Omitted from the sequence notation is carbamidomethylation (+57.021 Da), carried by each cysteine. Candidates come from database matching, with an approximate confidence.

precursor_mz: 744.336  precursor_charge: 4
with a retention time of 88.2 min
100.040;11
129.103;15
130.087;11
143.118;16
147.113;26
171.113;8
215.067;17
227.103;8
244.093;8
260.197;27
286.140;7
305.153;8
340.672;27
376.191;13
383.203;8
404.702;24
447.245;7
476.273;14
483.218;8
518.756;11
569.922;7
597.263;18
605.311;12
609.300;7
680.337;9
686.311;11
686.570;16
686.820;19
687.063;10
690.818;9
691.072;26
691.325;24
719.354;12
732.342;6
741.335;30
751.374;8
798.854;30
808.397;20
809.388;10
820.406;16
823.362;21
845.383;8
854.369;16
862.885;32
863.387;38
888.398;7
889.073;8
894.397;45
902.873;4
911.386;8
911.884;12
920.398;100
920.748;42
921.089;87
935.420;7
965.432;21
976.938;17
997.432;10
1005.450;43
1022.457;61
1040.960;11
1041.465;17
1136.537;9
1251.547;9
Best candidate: [+42.0106]-GDPERPEAAGLDQDERSSSDTNESEIK
Assignment confidence: high
Elemental formula: C118H188N36O54 | Calculated monoisotopic mass: 2973.3072 Da | Protein: Ribonucleoside-diphosphate reductase subunit M2 B (RRM2B, Q7LG56) | Protein positions: 2-28 | Order not shown by the fragments: P6-E7, E15-S18, S24-E25
Fragment matches: b(1) at 100.040 | y(1)-H2O at 129.103 | y(1)-NH3 at 130.087 | internal GL-CO at 143.118 | y(1) at 147.113 | internal GL at 171.113 | b(2) at 215.067 | internal PE at 227.103 | internal DQ at 244.093 | y(2) at 260.197 | internal GLD at 286.140 | internal PER at 383.203 | y(4) at 476.273 | b(9)^2 at 483.218 | b(5) at 597.263 | y(5) at 605.311 | internal PERPE at 609.300 | internal PERPEA at 680.337 | y(25)^4 at 690.818 | y(25)^4 13C at 691.072 | y(25)^4 13C2 at 691.325 | y(6) at 719.354 | y(13)-H2O^2 at 732.342 | y(13)^2 at 741.335 | y(14)^2 at 798.854 | y(7) at 820.406 | b(7) at 823.362 | y(23)^3 at 845.383 | y(15)-NH3^2 at 854.369 | y(15)^2 at 862.885 | y(15)^2 13C at 863.387 | y(24)^3 at 888.398 | b(8) at 894.397 | y(16)-H2O^2 at 911.386 | y(16)-NH3^2 at 911.884 | y(16)^2 at 920.398 | y(25)^3 at 920.748 | y(25)^3 13C at 921.089 | y(8) at 935.420 | b(9) at 965.432 | b(18)^2 at 976.938 | y(18)^2 at 1005.450 | b(10) at 1022.457 | y(19)^2 at 1040.960 | y(19)^2 13C at 1041.465

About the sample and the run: Material from Homo sapiens was analysed. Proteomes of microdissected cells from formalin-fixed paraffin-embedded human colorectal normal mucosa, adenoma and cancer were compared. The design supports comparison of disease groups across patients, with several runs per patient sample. Experimental condition: material: colorectal tissue, microdissected cells (FFPE); clinical group: adenoma. Protease for the digest: trypsin. Fragmentation method: HCD.